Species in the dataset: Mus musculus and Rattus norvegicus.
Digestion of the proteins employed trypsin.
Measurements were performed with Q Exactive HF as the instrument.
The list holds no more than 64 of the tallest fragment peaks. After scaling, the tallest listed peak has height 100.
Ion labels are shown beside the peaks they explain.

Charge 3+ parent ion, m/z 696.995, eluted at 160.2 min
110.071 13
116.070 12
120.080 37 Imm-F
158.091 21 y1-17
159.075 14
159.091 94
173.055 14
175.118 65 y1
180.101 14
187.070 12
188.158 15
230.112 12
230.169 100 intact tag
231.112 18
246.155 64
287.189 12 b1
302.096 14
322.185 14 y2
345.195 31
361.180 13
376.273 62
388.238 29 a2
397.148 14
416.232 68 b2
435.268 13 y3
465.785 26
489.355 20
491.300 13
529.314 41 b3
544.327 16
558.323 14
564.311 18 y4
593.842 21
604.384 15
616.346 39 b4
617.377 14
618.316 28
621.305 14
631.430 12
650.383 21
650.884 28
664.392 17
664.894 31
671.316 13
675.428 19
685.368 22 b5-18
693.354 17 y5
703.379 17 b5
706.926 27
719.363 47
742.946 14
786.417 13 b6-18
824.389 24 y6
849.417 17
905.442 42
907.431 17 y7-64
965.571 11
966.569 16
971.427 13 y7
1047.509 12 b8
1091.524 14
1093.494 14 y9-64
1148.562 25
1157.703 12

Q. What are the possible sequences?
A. (tmt)-GEISSTQDAM(ox)MEEIFR
Confidence: 95%

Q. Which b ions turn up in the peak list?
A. b1, b2, b3, b4, b5 and b8.

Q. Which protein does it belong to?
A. Bleomycin hydrolase (Blmh, Q8R016, Mus musculus), residues 203 to 218; it is shared, with other genes numbering 1.

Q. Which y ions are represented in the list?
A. y1, y2, y3, y4, y5, y6 and y7.